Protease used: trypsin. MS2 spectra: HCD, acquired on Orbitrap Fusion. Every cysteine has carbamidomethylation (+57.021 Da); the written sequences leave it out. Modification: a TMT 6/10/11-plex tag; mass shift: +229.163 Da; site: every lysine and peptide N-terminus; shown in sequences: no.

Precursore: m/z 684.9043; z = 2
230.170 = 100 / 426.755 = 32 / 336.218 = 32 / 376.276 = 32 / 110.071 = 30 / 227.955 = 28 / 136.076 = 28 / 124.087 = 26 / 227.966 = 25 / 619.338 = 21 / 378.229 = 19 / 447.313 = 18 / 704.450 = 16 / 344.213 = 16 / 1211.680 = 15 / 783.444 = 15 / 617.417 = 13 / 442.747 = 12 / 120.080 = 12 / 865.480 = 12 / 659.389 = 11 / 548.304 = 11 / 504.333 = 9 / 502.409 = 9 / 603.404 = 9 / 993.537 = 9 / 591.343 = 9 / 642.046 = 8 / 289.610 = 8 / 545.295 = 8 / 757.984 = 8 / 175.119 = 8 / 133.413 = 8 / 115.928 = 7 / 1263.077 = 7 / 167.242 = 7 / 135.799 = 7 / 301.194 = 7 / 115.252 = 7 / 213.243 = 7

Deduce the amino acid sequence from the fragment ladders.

From precursor m/z 684.9043 and charge 2+, the neutral mass comes to 1367.794 Da.

y-ion series, C-terminus onward, starting at 19.018 (water plus a proton):
y1 376.276: +357.258 = K(+229.16)
y2 504.333: +128.057 = Q
y3 603.404: +99.071 = V
Between the last y ion and the whole peptide (MH+): 765.40 = a gap that this step does not resolve

b fragments, read from the N-terminus, starting with one proton (1.007):
b1 344.213: +343.206 = N with the terminal +229.16
b3 548.304: +204.091 = maybe F + G; order not shown
b4 619.338: +71.034 = A
b6 865.480: +246.142 = maybe F + V; order not shown
b7 993.537: +128.057 = Q
Step from the final b ion to the whole peptide (MH+ - H2O): 357.25 = K(+229.16)

The complement of y 603.404 lies 147.07 from b 619.338: F

These steps get as far as N<gap 204.091>AFVQK, leaving the gaps open.

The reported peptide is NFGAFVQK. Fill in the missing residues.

204.091 Da is FG, whose residues add up to 204.090.
Calculated mass 1367.797 Da; observed 1367.794 Da.

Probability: 0.99
Peak identities: 376.28 [y1]; 504.33 [y2]; 603.40 [y3]; 344.21 [b1]; 548.30 [b3]; 619.34 [b4]; 865.48 [b6]; 993.54 [b7]; 591.34 [a4]; 120.08 [imm. F]; 230.17 [intact tag]